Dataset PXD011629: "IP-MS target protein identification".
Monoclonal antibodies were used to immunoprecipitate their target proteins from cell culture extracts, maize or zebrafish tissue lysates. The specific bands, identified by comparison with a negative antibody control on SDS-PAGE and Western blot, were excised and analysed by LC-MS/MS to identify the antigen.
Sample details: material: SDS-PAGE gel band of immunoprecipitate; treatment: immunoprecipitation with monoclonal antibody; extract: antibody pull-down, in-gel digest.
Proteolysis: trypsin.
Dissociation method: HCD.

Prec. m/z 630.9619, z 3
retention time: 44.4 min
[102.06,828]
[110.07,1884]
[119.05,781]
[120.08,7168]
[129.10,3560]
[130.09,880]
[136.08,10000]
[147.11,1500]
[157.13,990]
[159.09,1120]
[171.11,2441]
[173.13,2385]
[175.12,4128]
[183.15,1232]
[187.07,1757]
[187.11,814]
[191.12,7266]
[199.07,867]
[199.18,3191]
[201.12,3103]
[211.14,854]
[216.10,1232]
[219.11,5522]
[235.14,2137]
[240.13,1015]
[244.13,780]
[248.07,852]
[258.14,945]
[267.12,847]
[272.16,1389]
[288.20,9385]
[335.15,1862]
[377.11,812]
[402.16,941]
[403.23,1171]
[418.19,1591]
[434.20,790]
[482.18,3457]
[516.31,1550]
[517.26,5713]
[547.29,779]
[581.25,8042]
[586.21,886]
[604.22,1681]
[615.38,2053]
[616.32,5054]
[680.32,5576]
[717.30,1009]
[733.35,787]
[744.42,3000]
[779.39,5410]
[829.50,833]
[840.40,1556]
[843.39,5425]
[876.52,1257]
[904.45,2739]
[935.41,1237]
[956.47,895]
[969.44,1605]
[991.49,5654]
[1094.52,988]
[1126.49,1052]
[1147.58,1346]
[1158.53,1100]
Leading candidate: AFISGAGESDIYVVM(ox)C(cam)R
Posterior probability: 99%
Modifications: oxidation on M15 and carbamidomethylation on C16 | Calculated mass: 1889.8652 Da | Precursor mass error: -0.7 ppm | Order not shown by the fragments: A1-F2, I3-A6, G7-E8, S9-D10
Peak identities:
175.12  y1
335.15  y2
482.18  y3
581.25  y4
680.32  y5
843.39  y6
956.47  y7
1158.53  y9
219.11  b2
547.29  b6
733.35  b8
935.41  b10
418.19  y3-CH4SO
517.26  y4-CH4SO
616.32  y5-CH4SO
779.39  y6-CH4SO
1094.52  y9-CH4SO
191.12  a2
216.10  SGA internal
240.13  ISG-H2O internal
258.14  ISG internal
102.06  immonium E
120.08  immonium F
136.08  immonium Y